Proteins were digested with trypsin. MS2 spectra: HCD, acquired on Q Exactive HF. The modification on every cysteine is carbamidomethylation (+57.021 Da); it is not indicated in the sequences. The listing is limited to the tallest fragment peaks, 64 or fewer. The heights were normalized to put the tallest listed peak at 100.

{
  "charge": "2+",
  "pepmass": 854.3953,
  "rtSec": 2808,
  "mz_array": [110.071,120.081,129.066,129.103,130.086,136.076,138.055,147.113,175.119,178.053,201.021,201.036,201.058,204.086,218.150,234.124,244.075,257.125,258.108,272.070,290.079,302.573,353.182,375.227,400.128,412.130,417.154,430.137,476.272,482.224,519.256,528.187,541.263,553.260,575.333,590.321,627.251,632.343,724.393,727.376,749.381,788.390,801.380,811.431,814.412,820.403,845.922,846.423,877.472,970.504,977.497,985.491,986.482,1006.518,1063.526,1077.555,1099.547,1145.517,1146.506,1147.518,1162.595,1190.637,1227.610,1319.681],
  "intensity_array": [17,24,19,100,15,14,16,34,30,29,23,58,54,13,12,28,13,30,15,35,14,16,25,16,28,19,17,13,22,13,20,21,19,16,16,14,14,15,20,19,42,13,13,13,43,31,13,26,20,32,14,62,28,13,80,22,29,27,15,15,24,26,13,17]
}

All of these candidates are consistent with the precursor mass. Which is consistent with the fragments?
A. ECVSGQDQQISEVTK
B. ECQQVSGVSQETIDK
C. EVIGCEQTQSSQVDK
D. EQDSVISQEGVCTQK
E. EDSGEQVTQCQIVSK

Candidate B. The matched b and y ions number 3 for A, 7 for B, 1 for C, 2 for D and 3 for E.

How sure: 99%
Peak labels:
- y1+, 147.113
- y3+, 375.227
- y4+, 476.272
- y7+, 820.403
- y10+, 1063.526
- y11+, 1162.595
- b2+, 290.079
- y1-H2O+, 129.103
- y1-NH3+, 130.086
- b2-H2O+, 272.070
- b3-H2O+, 400.128
- b4-H2O+, 528.187
- b5-H2O+, 627.251
- internal CQQ, 417.154